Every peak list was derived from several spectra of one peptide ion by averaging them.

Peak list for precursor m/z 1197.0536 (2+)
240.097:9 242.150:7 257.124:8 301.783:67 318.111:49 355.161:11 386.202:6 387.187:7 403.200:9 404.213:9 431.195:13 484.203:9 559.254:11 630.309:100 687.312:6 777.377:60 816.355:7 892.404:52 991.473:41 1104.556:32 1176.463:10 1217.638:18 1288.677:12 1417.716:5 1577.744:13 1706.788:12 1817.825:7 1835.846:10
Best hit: ADMLQQEC(cam)EALLVDFPEQEK, confident, 99%
Modifications: carbamidomethylation on C8
Chemical formula: C102H161N25O37S2
Share of listed intensity explained: 86%
Bonds covered: 14 of 19
Source protein: Lipoate-protein ligase A (lplA, P32099)
Residues: 305-324
Taxon: Escherichia coli
Residues whose order the peaks leave open: A1-M3, P16-E17, Q18-K20
Explained peaks: y5 630.309, y6 777.377, y7 892.404, b3 318.111, y8 991.473, y9 1104.556, y10 1217.638, y13 1577.744, b4 431.195, y11 1288.677, y14 1706.788, b5 559.254, internal-PEQ 355.161, b10 1176.463, internal-PEQE 484.203, y3 404.213, a4 403.200, internal-QQ 257.124, internal-LQ 242.150, y3-NH3 387.187, y15-NH3 1817.825, b7 816.355, b6 687.312, y3-H2O 386.202, y12 1417.716

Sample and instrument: Species sampled: Escherichia coli. Dissociation method: HCD.